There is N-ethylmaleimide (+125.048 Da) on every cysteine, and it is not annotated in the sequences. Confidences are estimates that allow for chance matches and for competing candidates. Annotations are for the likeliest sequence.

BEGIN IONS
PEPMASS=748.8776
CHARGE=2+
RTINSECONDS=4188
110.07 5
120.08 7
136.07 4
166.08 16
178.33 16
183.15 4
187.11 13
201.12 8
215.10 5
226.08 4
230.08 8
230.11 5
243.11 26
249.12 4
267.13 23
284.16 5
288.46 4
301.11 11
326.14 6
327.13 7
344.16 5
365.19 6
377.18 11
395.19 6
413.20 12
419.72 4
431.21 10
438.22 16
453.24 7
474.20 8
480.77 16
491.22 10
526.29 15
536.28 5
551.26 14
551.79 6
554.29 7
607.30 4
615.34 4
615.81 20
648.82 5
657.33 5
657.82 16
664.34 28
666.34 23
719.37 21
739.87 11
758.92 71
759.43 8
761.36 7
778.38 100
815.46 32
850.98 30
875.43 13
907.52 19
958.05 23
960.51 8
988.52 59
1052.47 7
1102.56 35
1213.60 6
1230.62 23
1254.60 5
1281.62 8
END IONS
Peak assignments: 110.07 [immonium H], 120.08 [immonium F], 166.08 [y1], 230.08 [b2], 230.11 [internal QT], 243.11 [internal NQ], 249.12 [y2-H2O], 267.13 [y2], 301.11 [b3], 365.19 [internal HLN], 377.18 [y3-H2O], 395.19 [y3], 438.22 [b8++], 453.24 [internal PINQ], 491.22 [y4-H2O], 551.26 [b5], 554.29 [internal PINQT], 607.30 [b11-NH3++], 615.81 [b11++], 657.33 [b12-H2O++], 657.82 [b12-NH3++], 664.34 [b6], 666.34 [b12++], 719.37 [y6], 739.87 [precursor-H2O++], 761.36 [b7-NH3], 778.38 [b7], 875.43 [b8], 988.52 [b9], 1102.56 [b10], 1213.60 [b11-NH3], 1230.62 [b11]
What it could be:
* NDALHLNPINQTF | almost certain
Formula: C66H101N19O21
Error: -0.9 ppm
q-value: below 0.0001
Peptide ends: one end was not made by the enzyme
Order not shown by the fragments: N1-D2, L4-H5

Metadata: Species in the dataset: Yarrowia lipolytica and Rhodotorula toruloides. The sample: strain: IFO0880; material: cells; method: label-free data-dependent acquisition, Orbitrap Fusion Lumos. The protein sample was treated with trypsin for digestion. The fragmentation method was HCD.